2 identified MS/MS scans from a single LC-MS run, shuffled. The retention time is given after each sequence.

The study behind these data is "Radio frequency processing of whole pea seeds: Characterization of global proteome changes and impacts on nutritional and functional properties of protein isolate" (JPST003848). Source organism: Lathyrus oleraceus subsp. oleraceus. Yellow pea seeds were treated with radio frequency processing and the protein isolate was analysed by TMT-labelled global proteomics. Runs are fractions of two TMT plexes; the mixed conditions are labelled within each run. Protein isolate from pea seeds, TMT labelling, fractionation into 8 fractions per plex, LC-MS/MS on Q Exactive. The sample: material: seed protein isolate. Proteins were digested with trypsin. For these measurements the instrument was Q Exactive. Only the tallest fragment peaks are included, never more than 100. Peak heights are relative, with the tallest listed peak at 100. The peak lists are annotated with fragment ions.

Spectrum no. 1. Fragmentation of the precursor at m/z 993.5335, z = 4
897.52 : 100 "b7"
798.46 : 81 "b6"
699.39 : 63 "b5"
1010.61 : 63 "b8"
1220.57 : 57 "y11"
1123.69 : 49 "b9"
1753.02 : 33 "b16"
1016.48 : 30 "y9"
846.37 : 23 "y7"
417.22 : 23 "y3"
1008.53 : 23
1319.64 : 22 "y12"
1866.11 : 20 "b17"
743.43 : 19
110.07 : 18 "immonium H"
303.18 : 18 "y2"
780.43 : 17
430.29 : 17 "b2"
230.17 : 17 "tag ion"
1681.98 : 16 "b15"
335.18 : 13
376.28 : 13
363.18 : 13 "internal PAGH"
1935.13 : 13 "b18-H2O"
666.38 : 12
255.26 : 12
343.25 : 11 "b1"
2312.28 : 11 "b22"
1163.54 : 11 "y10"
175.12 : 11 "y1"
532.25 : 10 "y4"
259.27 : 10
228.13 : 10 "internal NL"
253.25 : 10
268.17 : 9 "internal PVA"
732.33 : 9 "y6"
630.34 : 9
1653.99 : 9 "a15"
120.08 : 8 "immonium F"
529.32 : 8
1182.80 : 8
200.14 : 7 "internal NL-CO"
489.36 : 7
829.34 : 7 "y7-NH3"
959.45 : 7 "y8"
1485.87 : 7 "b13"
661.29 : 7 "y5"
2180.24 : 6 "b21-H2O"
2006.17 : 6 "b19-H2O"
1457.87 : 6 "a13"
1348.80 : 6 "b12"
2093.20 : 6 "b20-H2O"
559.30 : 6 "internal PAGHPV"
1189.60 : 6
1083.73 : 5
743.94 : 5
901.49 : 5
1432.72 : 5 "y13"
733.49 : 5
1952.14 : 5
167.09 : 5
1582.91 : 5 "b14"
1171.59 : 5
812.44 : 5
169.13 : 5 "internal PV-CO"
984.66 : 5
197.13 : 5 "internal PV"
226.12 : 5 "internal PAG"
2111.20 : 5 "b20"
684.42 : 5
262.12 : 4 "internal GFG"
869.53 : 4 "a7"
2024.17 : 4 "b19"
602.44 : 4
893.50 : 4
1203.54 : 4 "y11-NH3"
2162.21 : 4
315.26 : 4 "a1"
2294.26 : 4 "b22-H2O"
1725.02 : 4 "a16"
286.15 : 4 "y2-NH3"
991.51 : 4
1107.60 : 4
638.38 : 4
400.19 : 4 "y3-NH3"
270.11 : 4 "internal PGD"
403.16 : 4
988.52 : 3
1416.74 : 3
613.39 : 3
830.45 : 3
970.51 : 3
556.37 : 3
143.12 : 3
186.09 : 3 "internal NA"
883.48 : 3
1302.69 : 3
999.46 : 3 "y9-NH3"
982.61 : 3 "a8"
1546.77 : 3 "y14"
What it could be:
1. [TMT6plex]-LSPGDVVIIPAGHPVAISASSNLNLVGFGINAEN[Deamidated]NQR (confident)
RT: 85.0 min

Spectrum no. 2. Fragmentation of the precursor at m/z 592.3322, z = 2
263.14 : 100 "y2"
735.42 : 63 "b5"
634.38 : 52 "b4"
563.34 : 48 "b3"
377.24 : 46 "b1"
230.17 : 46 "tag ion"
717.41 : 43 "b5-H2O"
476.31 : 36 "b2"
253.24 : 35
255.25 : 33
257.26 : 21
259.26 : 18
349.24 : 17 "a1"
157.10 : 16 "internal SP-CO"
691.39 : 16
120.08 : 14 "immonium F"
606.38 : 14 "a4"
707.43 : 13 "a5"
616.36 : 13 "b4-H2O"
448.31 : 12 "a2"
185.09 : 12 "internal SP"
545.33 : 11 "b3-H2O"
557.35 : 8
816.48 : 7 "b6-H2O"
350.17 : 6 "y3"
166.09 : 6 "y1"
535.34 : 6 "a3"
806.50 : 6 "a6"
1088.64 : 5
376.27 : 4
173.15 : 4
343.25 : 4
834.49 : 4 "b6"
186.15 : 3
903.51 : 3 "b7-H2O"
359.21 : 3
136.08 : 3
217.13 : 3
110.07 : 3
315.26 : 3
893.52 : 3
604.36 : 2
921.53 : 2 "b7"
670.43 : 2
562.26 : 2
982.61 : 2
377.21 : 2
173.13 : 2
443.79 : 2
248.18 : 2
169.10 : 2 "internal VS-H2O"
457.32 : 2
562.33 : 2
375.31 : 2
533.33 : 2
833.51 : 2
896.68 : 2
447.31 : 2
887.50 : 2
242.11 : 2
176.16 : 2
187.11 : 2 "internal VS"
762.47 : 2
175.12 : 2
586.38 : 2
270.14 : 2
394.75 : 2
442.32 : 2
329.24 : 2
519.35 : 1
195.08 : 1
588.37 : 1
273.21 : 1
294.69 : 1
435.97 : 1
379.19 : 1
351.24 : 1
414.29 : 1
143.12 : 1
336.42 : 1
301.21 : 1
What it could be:
1. [TMT6plex]-FVSATVSPF (confident)
RT: 75.0 min